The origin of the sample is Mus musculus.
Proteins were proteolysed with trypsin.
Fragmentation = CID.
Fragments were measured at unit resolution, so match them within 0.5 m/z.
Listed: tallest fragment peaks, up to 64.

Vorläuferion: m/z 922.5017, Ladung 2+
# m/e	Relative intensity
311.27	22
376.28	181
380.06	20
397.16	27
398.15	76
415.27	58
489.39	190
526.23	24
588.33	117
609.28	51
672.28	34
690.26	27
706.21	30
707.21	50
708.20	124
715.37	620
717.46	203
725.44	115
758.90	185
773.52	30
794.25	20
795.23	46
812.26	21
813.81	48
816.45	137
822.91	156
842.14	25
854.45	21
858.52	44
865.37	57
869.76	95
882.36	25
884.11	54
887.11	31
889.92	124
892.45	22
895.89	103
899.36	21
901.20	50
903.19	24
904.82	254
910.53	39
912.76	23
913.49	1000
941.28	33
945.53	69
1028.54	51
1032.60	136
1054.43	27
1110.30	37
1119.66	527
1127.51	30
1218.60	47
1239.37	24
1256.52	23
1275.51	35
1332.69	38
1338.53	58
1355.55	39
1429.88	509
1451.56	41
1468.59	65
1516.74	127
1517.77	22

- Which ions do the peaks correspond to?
  376.28: y1
489.39: y2
588.33: y3
717.46: y4
816.45: y5
945.53: y6
1032.60: y7
1119.66: y8
1218.60: y9
1332.69: y11
1429.88: y12
715.37: y12²⁺
1516.74: y13
758.90: y13²⁺
822.91: y14²⁺
858.52: y15²⁺
415.27: b4
725.44: b8
812.26: b9
899.36: b10
1028.54: b11
1127.51: b12
1256.52: b13
1355.55: b14
1468.59: b15
311.27: b3-NH3
397.16: b4-H2O
398.15: b4-NH3
609.28: b7-NH3
708.20: b8-NH3
794.25: b9-H2O
795.23: b9-NH3
882.36: b10-NH3
1338.53: b14-NH3
1451.56: b15-NH3
913.49: p-H2O²⁺
1517.77: y13 M+1

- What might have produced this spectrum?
  QAQSPGGVSSEVEVLK[TMT6plex] (99%)

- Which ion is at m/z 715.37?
  m/z 715.37, ion y12²⁺, the last 12 residues (PGGVSSEVEVLK), charge 2+.

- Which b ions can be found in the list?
  b4, b8, b9, b10, b11, b12, b13, b14 and b15.

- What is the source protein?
  Liprin-alpha-3 (Ppfia3, P60469), residues 139 to 154.